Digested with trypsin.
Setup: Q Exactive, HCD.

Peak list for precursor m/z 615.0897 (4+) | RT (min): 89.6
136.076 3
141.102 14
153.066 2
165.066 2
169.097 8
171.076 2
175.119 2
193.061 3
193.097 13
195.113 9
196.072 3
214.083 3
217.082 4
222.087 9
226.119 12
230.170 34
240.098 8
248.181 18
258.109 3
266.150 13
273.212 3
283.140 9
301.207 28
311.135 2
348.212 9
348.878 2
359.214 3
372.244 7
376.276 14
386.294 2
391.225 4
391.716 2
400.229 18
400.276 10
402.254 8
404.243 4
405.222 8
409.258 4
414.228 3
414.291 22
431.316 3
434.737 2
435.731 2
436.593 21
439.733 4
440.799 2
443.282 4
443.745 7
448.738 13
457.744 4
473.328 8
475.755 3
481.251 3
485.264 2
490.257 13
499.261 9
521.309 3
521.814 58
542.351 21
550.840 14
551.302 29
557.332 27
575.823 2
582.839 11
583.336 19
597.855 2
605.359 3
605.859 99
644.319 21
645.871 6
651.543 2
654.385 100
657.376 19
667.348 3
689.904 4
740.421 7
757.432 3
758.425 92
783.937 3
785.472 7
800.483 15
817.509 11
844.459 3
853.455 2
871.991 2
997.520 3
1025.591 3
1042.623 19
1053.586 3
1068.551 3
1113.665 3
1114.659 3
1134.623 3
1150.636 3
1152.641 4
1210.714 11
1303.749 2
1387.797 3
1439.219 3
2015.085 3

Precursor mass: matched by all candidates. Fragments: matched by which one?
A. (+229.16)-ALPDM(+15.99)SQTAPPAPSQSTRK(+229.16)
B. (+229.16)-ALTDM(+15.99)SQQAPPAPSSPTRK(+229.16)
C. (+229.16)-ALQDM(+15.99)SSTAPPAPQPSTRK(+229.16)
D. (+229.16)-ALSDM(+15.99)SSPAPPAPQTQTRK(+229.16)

Result: C, (+229.16)-ALQDM(+15.99)SSTAPPAPQPSTRK(+229.16).

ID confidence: probable
Fragment assignments: 654.39 [y10++]; 605.86 [y9++]; 521.81 [y7++]; 230.17 [intact tag]; 301.21 [b1]; 557.33 [y8++]; 414.29 [b2]; 542.35 [b3]; 436.59 [y10+++]; 657.38 [b4]; 1042.62 [y7]; 800.48 [y5-NH3]; 141.10 [int. AP-CO]; 376.28 [y1]; 266.15 [int. APP]; 226.12 [int. PQ]; 817.51 [y5]; 1210.71 [y9]; 348.21 [y7+++]; 195.11 [int. PP]; 169.10 [int. AP]; 740.42 [y12++]; 645.87 [y10-NH3++]; 689.90 [y11++]; 404.24 [y9+++]; 409.26 [y5++]; 273.21 [a1]; 1113.67 [y8]; 667.35 [int. PQPSTR]; 783.94 [y13++]; 1025.59 [y7-NH3]; 386.29 [a2]